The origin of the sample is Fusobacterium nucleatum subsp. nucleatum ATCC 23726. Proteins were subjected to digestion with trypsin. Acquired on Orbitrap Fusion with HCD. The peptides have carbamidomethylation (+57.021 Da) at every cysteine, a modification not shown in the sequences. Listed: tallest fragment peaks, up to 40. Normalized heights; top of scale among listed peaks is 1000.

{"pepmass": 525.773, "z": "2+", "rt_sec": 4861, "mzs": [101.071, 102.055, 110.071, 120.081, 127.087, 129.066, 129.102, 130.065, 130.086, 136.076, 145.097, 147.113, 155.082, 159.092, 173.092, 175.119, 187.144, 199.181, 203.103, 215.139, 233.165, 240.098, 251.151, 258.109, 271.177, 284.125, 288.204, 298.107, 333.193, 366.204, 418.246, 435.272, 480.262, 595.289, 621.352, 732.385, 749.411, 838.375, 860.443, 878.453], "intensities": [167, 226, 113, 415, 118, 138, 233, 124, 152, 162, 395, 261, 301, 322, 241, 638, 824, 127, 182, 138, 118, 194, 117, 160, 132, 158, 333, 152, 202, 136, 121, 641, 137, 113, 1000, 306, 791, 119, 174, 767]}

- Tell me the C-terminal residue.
  Arginine [R].

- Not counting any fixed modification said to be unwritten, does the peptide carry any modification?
  No, none to report.

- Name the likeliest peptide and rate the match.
  ATEQWFIR
Posterior probability: 0.99

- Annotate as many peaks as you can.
  101.071 is imm Q | 102.055 is imm E | 120.081 is imm F | 145.097 is a2 | 155.082 is b2-H2O | 159.092 is imm W | 173.092 is b2 | 175.119 is y1 | 240.098 is int EQ-H2O | 258.109 is int EQ | 271.177 is y2-NH3 | 284.125 is b3-H2O | 288.204 is y2 | 418.246 is y3-NH3 | 435.272 is y3 | 621.352 is y4 | 732.385 is y5-NH3 | 749.411 is y5 | 860.443 is y6-H2O | 878.453 is y6